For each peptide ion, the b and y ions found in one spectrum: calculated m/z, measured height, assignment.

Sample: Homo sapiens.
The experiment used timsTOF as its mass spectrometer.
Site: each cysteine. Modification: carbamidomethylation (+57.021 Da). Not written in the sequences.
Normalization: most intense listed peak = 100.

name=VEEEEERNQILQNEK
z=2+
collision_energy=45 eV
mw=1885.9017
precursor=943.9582
              ProductMz  relative abundance [%]              assignment
=======================================================================
                 358.16                     100                      b3
                 631.34                      88                      y5
                 744.43                      77                      y6
                 872.48                      64                      y7
                 390.20                      60                      y3
                 518.26                      51                      y4
                1256.58                      43                     b10
                1143.49                      28                      b9
                1400.71                      24                     y11
                1497.72                      22                     b12
                1271.67                      11                     y10
                1369.66                      10                     b11

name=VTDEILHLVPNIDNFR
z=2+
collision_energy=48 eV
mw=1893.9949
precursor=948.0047
              ProductMz  relative abundance [%]              assignment
=======================================================================
                1224.65                     100                     y10
                1117.63                      77                     b10
                 664.34                      75                      y5
                 875.44                      61                      y7
                 558.28                      56                      b5
                 974.51                      54                      y8
                1020.57                      53                      b9
                 551.26                      42                      y4
                 445.19                      41                      b4
                1087.59                      40                      y9
                 671.36                      29                      b6
                 436.23                      23                      y3
                 921.50                      20                      b8
                1337.73                      20                     y11
                 808.42                      15                      b7

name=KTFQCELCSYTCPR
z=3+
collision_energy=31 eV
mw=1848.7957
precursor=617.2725
              ProductMz  relative abundance [%]              assignment
=======================================================================
                 397.68                     100                    b6²⁺
                 907.43                      75                      b7
                 783.35                      69                      y6
                 943.38                      64                      y7
                 505.28                      59                      b4
                 533.25                      54                      y4
                 696.31                      41                      y5
                 665.31                      34                      b5
                 794.35                      12                      b6

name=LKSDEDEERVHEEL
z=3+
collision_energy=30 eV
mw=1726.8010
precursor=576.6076
              ProductMz  relative abundance [%]              assignment
=======================================================================
                 743.82                     100                   y12²⁺
                 798.86                      71                   b13²⁺
                 688.31                      37                      b6
                 601.29                      36                   b10²⁺
                1155.53                      34                      y9
                 700.30                      32                   y11²⁺
                 242.19                      32                      b2
                 911.46                      31                      y7
                 520.75                      25                    y8²⁺
                 817.36                      23                      b7
                 551.75                      22                    b9²⁺
                 642.79                      22                   y10²⁺
                 626.31                      21                      y5
                 734.34                      20                   b12²⁺
                 807.87                      20                   y13²⁺
                 669.82                      18                   b11²⁺
                 456.23                      18                    y7²⁺
                 527.25                      15                      y4
                 782.42                      15                      y6
                 261.14                      12                      y2
                1040.50                       3                      y8
                 390.19                       3                      y3